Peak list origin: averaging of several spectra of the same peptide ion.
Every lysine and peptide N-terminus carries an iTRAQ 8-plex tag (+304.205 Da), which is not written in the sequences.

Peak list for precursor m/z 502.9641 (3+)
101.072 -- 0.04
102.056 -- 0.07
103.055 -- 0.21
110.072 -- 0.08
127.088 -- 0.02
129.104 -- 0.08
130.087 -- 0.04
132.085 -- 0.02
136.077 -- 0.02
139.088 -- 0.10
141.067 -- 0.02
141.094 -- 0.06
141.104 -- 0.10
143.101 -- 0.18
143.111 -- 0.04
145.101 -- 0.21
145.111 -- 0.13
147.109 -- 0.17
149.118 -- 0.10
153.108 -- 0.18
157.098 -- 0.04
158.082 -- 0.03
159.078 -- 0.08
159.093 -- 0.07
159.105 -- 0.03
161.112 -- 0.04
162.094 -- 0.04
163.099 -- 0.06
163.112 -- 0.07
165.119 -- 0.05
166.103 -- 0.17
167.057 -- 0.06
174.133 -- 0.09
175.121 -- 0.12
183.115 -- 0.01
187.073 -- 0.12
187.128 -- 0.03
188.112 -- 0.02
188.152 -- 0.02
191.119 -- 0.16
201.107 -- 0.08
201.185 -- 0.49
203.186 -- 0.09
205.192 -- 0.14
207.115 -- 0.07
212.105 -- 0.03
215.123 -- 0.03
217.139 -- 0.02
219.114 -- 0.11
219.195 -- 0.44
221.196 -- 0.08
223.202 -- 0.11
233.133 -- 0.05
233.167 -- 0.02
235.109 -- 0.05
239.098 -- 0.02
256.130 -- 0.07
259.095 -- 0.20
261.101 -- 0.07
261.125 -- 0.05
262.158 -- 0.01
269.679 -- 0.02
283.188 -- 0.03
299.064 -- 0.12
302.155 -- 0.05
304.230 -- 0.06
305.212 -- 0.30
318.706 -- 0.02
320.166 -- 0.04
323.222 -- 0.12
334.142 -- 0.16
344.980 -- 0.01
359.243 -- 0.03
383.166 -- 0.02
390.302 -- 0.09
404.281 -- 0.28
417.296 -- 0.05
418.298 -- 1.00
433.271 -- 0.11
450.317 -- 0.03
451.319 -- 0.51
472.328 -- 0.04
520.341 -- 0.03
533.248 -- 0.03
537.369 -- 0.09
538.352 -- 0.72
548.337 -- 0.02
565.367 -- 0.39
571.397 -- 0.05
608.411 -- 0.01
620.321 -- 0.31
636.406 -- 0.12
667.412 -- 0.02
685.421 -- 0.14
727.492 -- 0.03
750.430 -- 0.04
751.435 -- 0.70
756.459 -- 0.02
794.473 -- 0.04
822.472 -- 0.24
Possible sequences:
  LFADAFSK (prob. 99%)
Chemical formula: C57[13C]14H111N15[15N]2O18 | Calculated monoisotopic mass: 1505.8703 Da | Share of listed intensity explained: 40% | Bonds covered: 7 of 7 | Protein match: Modulator of FtsH protease HflC (hflC, P0ABC3) | Protein's organism: Escherichia coli | Residues the ladder does not order: none
Fragment matches: {"451.319": "y1", "538.352": "y2", "269.679": "y2++", "685.421": "y3", "756.459": "y4", "418.298": "b1", "565.367": "b2", "636.406": "b3", "751.435": "b4", "822.472": "b5", "520.341": "y2-H2O", "667.412": "y3-H2O", "390.302": "a1", "537.369": "a2", "608.411": "a3", "794.473": "a5", "334.142": "internal FAD", "305.212": "whole tag"}

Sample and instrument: Biological source: Escherichia coli. Frag. method: HCD.